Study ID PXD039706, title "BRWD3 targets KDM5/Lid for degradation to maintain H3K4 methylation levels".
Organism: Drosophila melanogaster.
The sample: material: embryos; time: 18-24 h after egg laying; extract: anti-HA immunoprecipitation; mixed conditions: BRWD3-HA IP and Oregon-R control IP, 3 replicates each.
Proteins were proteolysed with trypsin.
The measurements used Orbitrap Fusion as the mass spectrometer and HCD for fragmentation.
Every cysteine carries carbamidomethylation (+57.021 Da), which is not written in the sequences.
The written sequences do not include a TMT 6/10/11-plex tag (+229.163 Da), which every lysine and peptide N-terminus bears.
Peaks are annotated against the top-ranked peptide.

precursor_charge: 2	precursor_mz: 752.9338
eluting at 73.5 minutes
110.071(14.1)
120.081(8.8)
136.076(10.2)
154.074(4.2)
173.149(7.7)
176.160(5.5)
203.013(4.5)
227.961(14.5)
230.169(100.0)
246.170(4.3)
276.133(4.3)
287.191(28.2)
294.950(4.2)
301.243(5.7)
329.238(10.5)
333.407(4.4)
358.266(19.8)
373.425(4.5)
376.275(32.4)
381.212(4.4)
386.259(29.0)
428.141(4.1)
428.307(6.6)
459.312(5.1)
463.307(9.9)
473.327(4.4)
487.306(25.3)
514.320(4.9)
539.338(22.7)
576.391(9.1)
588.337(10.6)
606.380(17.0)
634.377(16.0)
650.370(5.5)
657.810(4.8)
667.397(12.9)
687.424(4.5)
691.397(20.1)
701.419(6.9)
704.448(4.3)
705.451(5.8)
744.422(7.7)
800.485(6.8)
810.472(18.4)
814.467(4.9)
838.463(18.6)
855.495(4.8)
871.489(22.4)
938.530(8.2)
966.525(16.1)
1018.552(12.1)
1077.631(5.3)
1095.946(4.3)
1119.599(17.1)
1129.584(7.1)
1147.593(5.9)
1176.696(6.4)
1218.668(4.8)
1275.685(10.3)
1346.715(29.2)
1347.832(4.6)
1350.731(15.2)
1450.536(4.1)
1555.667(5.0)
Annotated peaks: y1 +K 376.275; y2 +Y 539.338; y3 +Q 667.397; y4 +F 814.467; y5 +G 871.489; y6 +F 1018.552; y7 +T 1119.599; y8 +V 1218.668; b1 +G 287.191; b2 +V 386.259; b3 +T 487.306; b4 +F 634.377; b5 +G 691.397; b6 +F 838.463; b7 +Q 966.525; b8 +Y 1129.584; y3-NH3 650.370; a2 358.266; a3 459.312; a4 606.380; a6 810.472; a7 938.530; precursor-NH3++ 744.422; FQ internal 276.133; F immonium 120.081; Y immonium 136.076; whole tag 230.169
Assignment: GVTFGFQYK (99%)
Formula: C67[13C]8H111N13[15N]2O17
Monoisotopic mass: 1503.8491 Da
Error: +2.6 ppm
Organism: Drosophila melanogaster
Observed mass: 1503.853 Da
Residues whose order the peaks leave open: none